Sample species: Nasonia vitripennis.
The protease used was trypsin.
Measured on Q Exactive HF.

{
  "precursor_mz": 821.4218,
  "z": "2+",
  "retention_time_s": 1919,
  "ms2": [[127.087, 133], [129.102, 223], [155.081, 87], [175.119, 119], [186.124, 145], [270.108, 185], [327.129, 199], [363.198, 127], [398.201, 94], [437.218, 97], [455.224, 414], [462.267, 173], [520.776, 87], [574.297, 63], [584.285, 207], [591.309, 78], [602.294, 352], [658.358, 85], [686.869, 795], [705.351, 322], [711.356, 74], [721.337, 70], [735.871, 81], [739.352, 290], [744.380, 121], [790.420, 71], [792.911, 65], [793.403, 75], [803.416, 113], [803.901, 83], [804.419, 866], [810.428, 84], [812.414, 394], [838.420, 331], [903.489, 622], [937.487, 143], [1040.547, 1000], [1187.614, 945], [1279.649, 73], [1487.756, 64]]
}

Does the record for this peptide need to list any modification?
Negative.

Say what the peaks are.
175.119 = y1 +R, 363.198 = y3 +TS, 462.267 = y4 +V, 591.309 = y5 +E, 705.351 = y6 +N, 804.419 = y7 +V, 903.489 = y8 +V, 1040.547 = y9 +H, 520.776 = y9^2, 1187.614 = y10 +F, 658.358 = y11^2 +K, 686.869 = y12^2 +G, 1487.756 = y13 +D, 744.380 = y13^2, 792.911 = y14^2 +P, 155.081 = b2 +GP, 270.108 = b3 +D, 327.129 = b4 +G, 455.224 = b5 +K, 602.294 = b6 +F, 739.352 = b7 +H, 838.420 = b8 +V, 937.487 = b9 +V, 1279.649 = b12 +NEV, 735.871 = y13-NH3^2, 437.218 = b5-H2O, 584.285 = b6-H2O, 721.337 = b7-H2O, 127.087 = a2, 574.297 = a6, 711.356 = a7, 810.428 = a8, 812.414 = precursor-H2O^2, 186.124 = int. GK, 398.201 = int. PDGK

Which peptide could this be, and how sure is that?
GPDGKFHVVNEVTSR
Certainty: confident, 99%